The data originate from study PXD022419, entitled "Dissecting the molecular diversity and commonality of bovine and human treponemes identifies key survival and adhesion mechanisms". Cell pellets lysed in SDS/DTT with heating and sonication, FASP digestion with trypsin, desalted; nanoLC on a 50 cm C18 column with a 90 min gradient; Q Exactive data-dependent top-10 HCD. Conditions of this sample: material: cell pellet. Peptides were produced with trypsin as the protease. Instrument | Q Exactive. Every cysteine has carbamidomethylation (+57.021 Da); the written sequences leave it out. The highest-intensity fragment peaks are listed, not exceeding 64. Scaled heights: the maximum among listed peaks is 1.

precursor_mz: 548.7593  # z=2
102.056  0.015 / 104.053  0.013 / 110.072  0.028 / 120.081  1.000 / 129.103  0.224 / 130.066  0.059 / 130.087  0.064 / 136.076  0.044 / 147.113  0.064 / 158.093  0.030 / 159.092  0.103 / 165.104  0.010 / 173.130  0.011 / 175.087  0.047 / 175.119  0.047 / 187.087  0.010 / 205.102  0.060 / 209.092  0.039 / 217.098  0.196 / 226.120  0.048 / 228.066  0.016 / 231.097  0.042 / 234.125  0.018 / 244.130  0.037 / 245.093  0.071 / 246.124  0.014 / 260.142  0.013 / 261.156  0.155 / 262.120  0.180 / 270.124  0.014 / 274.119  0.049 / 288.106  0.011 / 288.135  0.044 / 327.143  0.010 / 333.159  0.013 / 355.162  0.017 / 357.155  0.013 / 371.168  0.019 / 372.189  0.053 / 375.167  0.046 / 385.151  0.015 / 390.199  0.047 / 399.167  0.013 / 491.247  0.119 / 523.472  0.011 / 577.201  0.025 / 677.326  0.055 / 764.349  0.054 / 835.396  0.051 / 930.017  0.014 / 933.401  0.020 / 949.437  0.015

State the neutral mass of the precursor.
1095.504 Da, obtained as 2 × (m/z − 1.00728).

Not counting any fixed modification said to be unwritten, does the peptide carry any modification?
No, nothing to report.

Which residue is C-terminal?
K, that is, lysine.

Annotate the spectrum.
[(147.11, "y1 +K"), (261.16, "y2 +N"), (390.20, "y3 +E"), (491.25, "y4 +T"), (246.12, "y4^2"), (677.33, "y5 +W"), (835.40, "y7 +AS"), (949.44, "y8 +N"), (262.12, "b2 +FN"), (333.16, "b3 +A"), (129.10, "y1-H2O"), (130.09, "y1-NH3"), (244.13, "y2-NH3"), (372.19, "y3-H2O"), (245.09, "b2-NH3"), (234.13, "a2"), (231.10, "int TE"), (260.14, "int WT-CO"), (270.12, "int WT-H2O"), (274.12, "int SW"), (288.14, "int WT"), (357.16, "int SWT-H2O"), (375.17, "int SWT"), (102.06, "Imm-E"), (120.08, "Imm-F"), (159.09, "Imm-W")]

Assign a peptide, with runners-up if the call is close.
FNASWTENK, probability 99%

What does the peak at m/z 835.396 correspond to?
m/z 835.396, ion y7, the last 7 residues (ASWTENK), charge 1+.

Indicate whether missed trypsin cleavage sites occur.
Missed sites: 0.

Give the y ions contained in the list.
y1, y2, y3, y4, y5, y7 and y8.